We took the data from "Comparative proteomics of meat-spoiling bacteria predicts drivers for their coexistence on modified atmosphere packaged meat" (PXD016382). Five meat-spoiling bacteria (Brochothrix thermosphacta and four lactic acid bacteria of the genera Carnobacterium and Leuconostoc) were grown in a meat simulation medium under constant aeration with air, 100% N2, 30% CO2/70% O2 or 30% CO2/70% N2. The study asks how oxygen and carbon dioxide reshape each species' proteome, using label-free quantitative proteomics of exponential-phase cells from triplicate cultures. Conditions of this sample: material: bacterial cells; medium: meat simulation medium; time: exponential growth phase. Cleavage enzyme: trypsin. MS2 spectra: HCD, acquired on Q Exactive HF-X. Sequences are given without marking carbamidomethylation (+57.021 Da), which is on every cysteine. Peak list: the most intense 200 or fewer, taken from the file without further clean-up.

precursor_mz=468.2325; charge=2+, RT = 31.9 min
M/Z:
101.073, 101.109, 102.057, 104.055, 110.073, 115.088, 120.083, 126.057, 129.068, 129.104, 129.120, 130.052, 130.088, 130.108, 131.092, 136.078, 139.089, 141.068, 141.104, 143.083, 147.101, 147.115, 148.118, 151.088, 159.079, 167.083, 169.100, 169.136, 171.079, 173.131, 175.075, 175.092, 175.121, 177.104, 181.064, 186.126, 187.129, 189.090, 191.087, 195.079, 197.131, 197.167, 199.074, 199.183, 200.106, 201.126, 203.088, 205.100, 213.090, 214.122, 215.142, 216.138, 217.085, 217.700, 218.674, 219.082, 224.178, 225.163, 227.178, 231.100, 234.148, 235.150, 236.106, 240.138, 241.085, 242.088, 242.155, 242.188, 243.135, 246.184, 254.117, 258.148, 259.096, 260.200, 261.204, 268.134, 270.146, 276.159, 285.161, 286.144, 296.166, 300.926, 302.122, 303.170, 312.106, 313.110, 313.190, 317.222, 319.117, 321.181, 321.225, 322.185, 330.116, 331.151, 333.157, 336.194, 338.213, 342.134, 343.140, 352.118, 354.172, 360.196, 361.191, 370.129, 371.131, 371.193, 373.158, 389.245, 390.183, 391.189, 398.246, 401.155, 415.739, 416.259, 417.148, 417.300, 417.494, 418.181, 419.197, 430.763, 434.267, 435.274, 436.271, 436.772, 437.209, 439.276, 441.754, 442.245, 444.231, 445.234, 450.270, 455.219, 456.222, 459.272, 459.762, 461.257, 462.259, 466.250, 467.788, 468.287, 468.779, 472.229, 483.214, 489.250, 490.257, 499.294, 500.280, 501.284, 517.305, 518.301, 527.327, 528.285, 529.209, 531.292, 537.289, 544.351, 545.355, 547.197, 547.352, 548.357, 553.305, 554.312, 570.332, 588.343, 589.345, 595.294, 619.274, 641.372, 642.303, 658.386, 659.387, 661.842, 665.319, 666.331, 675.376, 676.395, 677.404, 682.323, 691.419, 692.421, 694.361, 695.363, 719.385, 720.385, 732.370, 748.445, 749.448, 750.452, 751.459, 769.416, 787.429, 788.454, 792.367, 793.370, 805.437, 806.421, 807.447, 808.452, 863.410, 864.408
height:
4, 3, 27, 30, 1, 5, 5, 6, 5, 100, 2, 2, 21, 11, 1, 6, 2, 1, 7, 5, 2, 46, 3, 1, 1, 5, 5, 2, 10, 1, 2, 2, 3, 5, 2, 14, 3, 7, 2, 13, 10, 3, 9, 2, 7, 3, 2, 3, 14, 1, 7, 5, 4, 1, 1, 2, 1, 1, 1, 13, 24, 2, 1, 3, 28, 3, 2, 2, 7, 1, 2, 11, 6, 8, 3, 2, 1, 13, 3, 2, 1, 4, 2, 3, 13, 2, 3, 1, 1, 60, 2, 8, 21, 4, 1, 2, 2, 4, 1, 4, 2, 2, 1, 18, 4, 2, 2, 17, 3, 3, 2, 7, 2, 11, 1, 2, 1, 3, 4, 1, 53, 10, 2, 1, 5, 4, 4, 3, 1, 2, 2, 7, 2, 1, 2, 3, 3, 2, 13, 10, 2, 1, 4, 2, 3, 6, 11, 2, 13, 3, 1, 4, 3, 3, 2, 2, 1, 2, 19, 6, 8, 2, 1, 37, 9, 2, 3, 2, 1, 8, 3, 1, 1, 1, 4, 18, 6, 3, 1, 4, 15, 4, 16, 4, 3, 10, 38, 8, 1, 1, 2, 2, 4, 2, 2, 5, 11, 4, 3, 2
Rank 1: ESMAQLEK 90%
Mods: none
Molecular formula: C38H66N10O15S
Theoretical neutral mass: 934.4430 Da
Intensity explained: 35%
Cleavages seen: 7 of 7
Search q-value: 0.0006
Protein: Cysteine desulfurase family protein (RAK27_16265, A0AAW9JX89)
Order not fixed by the main ion series: none
Fragment annotation: 101.073 -> Q immonium, 101.109 -> K immonium, 102.057 -> a1, 104.055 -> M immonium, 129.104 -> y1-H2O, 130.088 -> y1-NH3, 131.092 -> y1-NH3 iso1, 147.115 -> y1, 148.118 -> y1 iso1, 189.090 -> a2, 199.074 -> b2-H2O, 217.085 -> b2, 258.148 -> y2-H2O, 276.159 -> y2, 313.190 -> internal AQL, 330.116 -> b3-H2O, 331.151 -> internal MAQ, 360.196 -> y6++, 389.245 -> y3, 401.155 -> b4-H2O, 418.181 -> internal SMAQ, 444.231 -> internal MAQL, 499.294 -> y4-H2O, 500.280 -> y4-NH3, 501.284 -> y4-NH3 iso1, 517.305 -> y4, 529.209 -> b5-H2O, 570.332 -> y5-H2O, 588.343 -> y5, 589.345 -> y5 iso1, 642.303 -> b6-H2O, 719.385 -> y6, 720.385 -> y6 iso1, 806.421 -> y7
Further peaks fit a co-eluting peptide: EEEILSSK, charge 2, m/z 467.75; its peaks: 234.148 -> y2, 259.096 -> b2, 321.181 -> y3, 434.267 -> y4, 547.352 -> y5, 676.395 -> y6, 805.437 -> y7